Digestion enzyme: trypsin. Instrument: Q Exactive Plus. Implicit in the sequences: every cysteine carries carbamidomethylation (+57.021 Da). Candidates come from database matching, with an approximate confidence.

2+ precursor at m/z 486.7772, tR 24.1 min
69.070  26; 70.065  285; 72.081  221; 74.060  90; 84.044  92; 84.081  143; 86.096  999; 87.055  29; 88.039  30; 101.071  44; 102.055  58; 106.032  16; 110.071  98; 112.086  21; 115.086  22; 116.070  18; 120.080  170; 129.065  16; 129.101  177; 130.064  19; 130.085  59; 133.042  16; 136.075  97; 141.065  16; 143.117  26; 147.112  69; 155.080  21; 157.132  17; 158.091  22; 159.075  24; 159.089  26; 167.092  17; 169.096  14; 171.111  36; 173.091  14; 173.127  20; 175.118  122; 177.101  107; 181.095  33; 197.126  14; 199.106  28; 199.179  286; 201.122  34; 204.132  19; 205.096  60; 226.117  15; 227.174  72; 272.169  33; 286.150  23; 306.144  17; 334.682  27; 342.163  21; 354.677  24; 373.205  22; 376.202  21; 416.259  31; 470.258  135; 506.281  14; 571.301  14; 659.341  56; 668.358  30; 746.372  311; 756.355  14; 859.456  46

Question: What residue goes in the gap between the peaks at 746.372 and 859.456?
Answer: The two peaks differ by 113.084; this matches leucine or isoleucine (L/I), residue mass 113.084.

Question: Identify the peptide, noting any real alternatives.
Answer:
1. ILSGGELQR, confident, 99%

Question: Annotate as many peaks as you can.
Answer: 175.118 = y(1); 416.259 = y(3); 659.341 = y(6); 746.372 = y(7); 859.456 = y(8); 227.174 = b(2); 158.091 = y(1)-NH3; 286.150 = y(2)-NH3; 199.179 = a(2); 173.127 = internal LS-CO; 201.122 = internal LS; 84.044 = immonium E-H2O; 86.096 = immonium L/I; 101.071 = immonium Q; 102.055 = immonium E; 112.086 = immonium R-NH3
Probable co-eluting peptide: GFTPTPPEK (2+), giving 147.112 = y(1); 205.096 = b(2); 306.144 = b(3); 373.205 = y(3); 470.258 = y(4); 571.301 = y(5); 668.358 = y(6)